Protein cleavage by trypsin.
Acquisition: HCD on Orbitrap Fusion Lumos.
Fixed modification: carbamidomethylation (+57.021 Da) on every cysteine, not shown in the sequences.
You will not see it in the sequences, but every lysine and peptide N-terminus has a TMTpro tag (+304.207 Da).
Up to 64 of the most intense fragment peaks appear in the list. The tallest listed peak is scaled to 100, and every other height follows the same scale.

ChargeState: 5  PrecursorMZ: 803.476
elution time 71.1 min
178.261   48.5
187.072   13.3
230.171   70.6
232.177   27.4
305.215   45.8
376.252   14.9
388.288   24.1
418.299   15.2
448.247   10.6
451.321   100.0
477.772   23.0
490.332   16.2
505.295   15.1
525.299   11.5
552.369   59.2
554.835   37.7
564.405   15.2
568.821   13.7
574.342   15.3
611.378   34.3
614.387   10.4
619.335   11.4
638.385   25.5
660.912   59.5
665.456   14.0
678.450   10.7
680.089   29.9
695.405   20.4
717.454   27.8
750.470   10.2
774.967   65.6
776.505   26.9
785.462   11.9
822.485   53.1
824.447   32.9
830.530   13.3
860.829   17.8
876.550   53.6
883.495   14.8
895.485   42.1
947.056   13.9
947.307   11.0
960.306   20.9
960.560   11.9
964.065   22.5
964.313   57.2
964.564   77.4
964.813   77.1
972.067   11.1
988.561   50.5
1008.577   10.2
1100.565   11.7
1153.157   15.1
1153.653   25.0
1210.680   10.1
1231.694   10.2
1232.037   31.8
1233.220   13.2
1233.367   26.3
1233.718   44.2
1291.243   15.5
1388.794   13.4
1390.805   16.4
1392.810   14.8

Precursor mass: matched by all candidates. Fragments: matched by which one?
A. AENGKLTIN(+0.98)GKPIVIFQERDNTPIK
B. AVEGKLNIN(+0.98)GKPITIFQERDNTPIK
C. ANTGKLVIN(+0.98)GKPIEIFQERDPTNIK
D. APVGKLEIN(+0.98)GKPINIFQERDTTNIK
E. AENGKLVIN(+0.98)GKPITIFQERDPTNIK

E = AENGKLVIN(+0.98)GKPITIFQERDPTNIK. Ion matches (b and y): 9 for A, 14 for B, 6 for C, 4 for D and 19 for E.

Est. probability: 98%
Peak assignments: cleaved tag 305.22 | b(1) 376.25 | y(1) 451.32 | b(2) 505.30 | b(5)²⁺ 554.84 | y(2) 564.41 | y(7)²⁺ 574.34 | b(6)²⁺ 611.38 | b(3) 619.34 | b(7)²⁺ 660.91 | y(3) 678.45 | b(11)³⁺ 680.09 | b(8)²⁺ 717.45 | b(9)²⁺ 774.97 | y(16)³⁺ 822.49 | y(17)³⁺ 860.83 | y(5) 876.55 | y(12)²⁺ 883.50 | y(14)²⁺ 988.56 | y(16)²⁺ 1233.22